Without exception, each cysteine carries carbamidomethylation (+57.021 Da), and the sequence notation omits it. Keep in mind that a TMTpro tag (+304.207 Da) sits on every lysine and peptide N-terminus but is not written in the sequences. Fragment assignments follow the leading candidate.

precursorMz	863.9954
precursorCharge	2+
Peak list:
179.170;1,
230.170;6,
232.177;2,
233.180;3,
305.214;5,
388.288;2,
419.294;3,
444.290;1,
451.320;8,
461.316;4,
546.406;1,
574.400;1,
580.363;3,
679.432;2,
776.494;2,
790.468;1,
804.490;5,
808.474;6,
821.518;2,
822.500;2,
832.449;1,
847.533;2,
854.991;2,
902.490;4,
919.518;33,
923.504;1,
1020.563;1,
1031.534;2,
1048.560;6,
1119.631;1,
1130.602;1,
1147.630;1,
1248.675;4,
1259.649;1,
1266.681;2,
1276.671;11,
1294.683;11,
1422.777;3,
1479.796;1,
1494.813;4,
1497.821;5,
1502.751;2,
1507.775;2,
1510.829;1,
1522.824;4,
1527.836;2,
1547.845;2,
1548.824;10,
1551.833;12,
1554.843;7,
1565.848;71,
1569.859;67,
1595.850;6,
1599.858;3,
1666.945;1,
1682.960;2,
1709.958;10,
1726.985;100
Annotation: y1 +K = 451.320 | y2 +E = 580.363 | y3 +V = 679.432 | y4 +E = 808.474 | y5 +D = 923.504 | y8 +LTE = 1266.681 | b1 +R = 461.316 | b2 +L = 574.400 | b4 +TE = 804.490 | b5 +D = 919.518 | b6 +E = 1048.560 | b7 +V = 1147.630 | b8 +E = 1276.671 | y4-H2O = 790.468 | y8-H2O = 1248.675 | b5-NH3 = 902.490 | b6-NH3 = 1031.534 | b7-NH3 = 1130.602 | b8-NH3 = 1259.649 | a2 = 546.406 | a4 = 776.494 | a6 = 1020.563 | a7 = 1119.631 | prec-H2O++ = 854.991 | prec = 1726.985 | cleaved tag = 305.214
Putative IDs:
  RLTEDEVEK | 99%
Mods: only the fixed ones
Precursor error: +0.3 ppm
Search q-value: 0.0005
Protein's organism: Homo sapiens
Peptide ends: one end was not made by the enzyme
Residues the ladder does not order: T3-E4

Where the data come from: In terms of species, the sample is from Homo sapiens. Protease used: trypsin. Instrument | Q Exactive HF-X. Processing: isotope clusters collapsed and converted to charge 1; other peaks left as measured.